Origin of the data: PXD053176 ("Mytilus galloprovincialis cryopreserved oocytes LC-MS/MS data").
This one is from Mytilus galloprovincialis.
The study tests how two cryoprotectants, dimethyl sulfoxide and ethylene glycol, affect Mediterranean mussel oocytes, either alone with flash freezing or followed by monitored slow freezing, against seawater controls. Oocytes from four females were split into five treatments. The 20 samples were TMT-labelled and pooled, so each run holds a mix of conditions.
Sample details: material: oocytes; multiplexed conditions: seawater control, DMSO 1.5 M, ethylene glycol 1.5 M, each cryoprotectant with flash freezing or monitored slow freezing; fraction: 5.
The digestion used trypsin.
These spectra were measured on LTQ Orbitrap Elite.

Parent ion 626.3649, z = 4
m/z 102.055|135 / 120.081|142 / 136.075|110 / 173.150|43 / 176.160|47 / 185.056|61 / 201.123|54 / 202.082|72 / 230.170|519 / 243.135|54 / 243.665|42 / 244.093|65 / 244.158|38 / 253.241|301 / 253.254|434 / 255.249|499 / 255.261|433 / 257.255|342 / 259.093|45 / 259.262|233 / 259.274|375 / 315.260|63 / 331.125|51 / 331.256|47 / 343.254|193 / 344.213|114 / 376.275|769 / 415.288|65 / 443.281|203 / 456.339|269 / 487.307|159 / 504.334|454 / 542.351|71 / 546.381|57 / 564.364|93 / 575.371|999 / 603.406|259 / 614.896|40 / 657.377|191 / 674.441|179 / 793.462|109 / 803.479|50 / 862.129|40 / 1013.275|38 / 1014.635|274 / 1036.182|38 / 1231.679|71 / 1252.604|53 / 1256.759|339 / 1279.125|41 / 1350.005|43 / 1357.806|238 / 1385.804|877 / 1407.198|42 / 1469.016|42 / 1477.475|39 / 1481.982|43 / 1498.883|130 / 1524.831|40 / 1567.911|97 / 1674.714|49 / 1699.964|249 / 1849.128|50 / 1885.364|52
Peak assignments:
mz,ion
575.371,y3
1385.804,b8
376.275,y1
230.170,tag ion
504.334,y2
1256.759,b7
1014.635,b5
1699.964,b11
1357.806,a8
443.281,b2
657.377,b4
674.441,y4
487.307,y2-NH3
102.055,E immonium
1498.883,b9
344.213,b1
793.462,b10++
1567.911,b10-H2O
564.364,b6++
202.082,int(SN)
542.351,b3
415.288,a2
244.093,int(NE)
201.123,int(IS)
243.135,int(LE)
331.125,int(SNE)
803.479,y5
259.093,int(EE)
244.158,y2-NH3++
First choice: [TMT6plex]-NVVN[Deamidated]K[TMT6plex]LEEISNEVAQK[TMT6plex]
Confidence: 0.99
Formula: C101[13C]12H191N24[15N]3O35
Theoretical neutral mass: 2501.4310 Da
Precursor error: -0.2 ppm
Share of listed intensity explained: 59%
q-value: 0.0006
Protein: Vitellogenin (MGAL_10B083961, A0A8B6F3S5)
Protein positions: 1673-1688
Residues whose order the peaks leave open: none